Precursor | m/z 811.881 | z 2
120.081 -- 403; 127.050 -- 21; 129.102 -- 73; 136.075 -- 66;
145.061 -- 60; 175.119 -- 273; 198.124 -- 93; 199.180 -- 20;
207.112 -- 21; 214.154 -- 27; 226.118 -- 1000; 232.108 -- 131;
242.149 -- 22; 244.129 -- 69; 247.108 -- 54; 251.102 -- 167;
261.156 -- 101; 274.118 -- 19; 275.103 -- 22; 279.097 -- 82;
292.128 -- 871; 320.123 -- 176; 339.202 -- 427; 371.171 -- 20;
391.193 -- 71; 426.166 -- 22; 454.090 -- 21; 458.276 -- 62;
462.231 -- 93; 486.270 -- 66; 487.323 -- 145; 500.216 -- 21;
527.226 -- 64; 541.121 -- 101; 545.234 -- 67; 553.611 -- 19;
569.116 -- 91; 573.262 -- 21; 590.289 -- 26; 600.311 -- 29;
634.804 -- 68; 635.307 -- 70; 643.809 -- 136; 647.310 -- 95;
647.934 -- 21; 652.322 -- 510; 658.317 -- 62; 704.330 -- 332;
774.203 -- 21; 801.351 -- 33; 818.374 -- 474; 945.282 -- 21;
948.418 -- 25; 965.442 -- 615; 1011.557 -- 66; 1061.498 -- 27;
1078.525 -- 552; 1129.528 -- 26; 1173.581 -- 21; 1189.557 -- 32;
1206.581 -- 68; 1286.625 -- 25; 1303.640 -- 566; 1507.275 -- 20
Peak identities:
m/z 175.119: y_1+
m/z 391.193: y_3+
m/z 462.231: y_4+
m/z 590.289: y_5+
m/z 647.310: y_6+
m/z 704.330: y_7+
m/z 818.374: y_8+
m/z 965.442: y_9+
m/z 1078.525: y_10+
m/z 1206.581: y_11+
m/z 1303.640: y_12+
m/z 652.322: y_12++
m/z 320.123: b_2+
m/z 545.234: b_4+
m/z 658.317: b_5+
m/z 573.262: y_5-NH3+
m/z 801.351: y_8-NH3+
m/z 948.418: y_9-NH3+
m/z 1061.498: y_10-NH3+
m/z 1189.557: y_11-NH3+
m/z 643.809: y_12-NH3++
m/z 527.226: b_4-H2O+
m/z 145.061: a_1+
m/z 292.128: a_2+
m/z 198.124: int PQ-CO
m/z 214.154: int QL-CO
m/z 226.118: int PQ
m/z 242.149: int QL
m/z 339.202: int PQL
m/z 486.270: int FPQL
m/z 600.311: int PQLFN
m/z 120.081: imm F
Proposed sequence: (+57.02)-DFPQLFNGGQATDR, 45%; else D(+57.02)FPQLFNGGQATDR, 25%
Localization is not certain.

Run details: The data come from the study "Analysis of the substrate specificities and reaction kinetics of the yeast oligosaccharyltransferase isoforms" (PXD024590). The material is from Saccharomyces cerevisiae. Conditions of this sample: strain: BY4742 derivative; material: purified oligosaccharyltransferase complex; genotype: OST3 complex only (ost6 deletion, OST3 overexpression, OST4-1D4 tag); extract: tryptic peptides, EndoH deglycosylated. Digestion was done with trypsin. Measured on Q Exactive (HCD).